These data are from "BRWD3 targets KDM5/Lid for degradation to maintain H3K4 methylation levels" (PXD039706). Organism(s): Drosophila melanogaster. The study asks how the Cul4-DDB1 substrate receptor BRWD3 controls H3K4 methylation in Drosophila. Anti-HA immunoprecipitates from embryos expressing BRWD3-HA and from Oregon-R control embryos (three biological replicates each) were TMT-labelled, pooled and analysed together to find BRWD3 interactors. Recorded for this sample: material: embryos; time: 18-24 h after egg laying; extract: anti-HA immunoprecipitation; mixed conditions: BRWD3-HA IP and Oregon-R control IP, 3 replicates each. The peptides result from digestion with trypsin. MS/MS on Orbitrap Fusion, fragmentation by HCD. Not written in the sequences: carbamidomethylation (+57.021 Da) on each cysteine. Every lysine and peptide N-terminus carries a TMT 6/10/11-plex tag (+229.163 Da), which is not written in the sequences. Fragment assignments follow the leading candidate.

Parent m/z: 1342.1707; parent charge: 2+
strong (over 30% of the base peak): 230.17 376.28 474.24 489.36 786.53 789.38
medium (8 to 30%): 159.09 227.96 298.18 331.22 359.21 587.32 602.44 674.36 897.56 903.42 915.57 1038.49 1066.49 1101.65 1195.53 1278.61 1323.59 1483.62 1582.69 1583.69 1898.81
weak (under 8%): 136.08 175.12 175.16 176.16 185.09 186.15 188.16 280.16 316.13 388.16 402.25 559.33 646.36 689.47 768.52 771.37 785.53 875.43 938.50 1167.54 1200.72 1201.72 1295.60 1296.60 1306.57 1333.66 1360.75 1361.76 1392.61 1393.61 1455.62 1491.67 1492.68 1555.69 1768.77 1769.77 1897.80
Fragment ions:
- 376.28: y1 +K
- 489.36: y2 +I
- 602.44: y3 +I
- 689.47: y4 +S
- 786.53: y5 +P
- 915.57: y6 +E
- 1101.65: y7 +W
- 1200.72: y8 +V
- 1360.75: y9 +C
- 359.21: b1 +E
- 474.24: b2 +D
- 587.32: b3 +I
- 674.36: b4 +S
- 789.38: b5 +D
- 903.42: b6 +N
- 1066.49: b7 +Y
- 1195.53: b8 +E
- 1323.59: b9 +Q
- 1483.62: b10 +C
- 1582.69: b11 +V
- 1768.77: b12 +W
- 1897.80: b13 +E
- 768.52: y5-H2O
- 897.56: y6-H2O
- 771.37: b5-H2O
- 1306.57: b9-NH3
- 331.22: a1
- 559.33: a3
- 646.36: a4
- 875.43: a6
- 1038.49: a7
- 1167.54: a8
- 1295.60: a9
- 1455.62: a10
- 1333.66: prec-NH3++
- 185.09: int. PS
- 280.16: int. PSI-H2O
- 298.18: int. PSI
- 316.13: int. WE
- 388.16: int. QCV
- 136.08: imm(Y)
- 159.09: imm(W)
- 230.17: whole tag
- 1201.72: y8 13C
- 1296.60: a9 13C
- 1361.76: y9 13C
- 1583.69: b11 13C
- 1769.77: b12 13C
Putative peptide: EDISDNYEQCVWEPSIIK
Certainty: confident
Mods: only the fixed ones
Elemental formula: C113[13C]8H185N25[15N]2O39S
Precursor mass error: +0.6 ppm
Intensity explained: 90%
Cleavages seen: 17 of 17
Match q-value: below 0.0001
Protein match: T-complex protein 1 subunit eta (CCT7, Q9VHL2)
Organism: Drosophila melanogaster
Precursor neutral mass: 2682.327 Da
Stretches of unproven order: none